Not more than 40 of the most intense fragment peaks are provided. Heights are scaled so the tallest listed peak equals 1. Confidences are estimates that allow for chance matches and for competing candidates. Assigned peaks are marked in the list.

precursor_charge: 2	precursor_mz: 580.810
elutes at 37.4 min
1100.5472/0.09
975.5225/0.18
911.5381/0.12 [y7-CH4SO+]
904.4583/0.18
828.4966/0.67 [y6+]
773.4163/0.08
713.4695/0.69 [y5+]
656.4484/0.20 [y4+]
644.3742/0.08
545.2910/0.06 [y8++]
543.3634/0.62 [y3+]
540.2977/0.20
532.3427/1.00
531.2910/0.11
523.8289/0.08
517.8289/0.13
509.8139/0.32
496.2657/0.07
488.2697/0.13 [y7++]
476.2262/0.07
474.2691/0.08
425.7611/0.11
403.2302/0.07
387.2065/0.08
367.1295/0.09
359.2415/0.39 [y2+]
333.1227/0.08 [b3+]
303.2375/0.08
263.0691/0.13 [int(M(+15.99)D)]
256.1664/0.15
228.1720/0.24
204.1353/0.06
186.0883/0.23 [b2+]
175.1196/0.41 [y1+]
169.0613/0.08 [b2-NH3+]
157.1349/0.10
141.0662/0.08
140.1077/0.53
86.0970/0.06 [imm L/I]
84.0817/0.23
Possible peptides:
1. ANM(+15.99)DGLK(+56.03)K(+56.03)R - 0.90
Chemical formula: C48H85N15O16S | Cleavages seen: 8 of 8 | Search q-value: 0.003 | Protein: Signal recognition particle 14 kDa protein (SRP14, P37108) | Protein's organism: Homo sapiens | Measured neutral mass: 1159.605 Da

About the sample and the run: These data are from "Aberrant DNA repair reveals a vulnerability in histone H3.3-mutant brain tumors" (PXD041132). Biological source: Homo sapiens. Sample conditions: strain: U2OS; material: cells (histone gel bands from total extract). Digest: trypsin. Instrument: Q Exactive HF, HCD.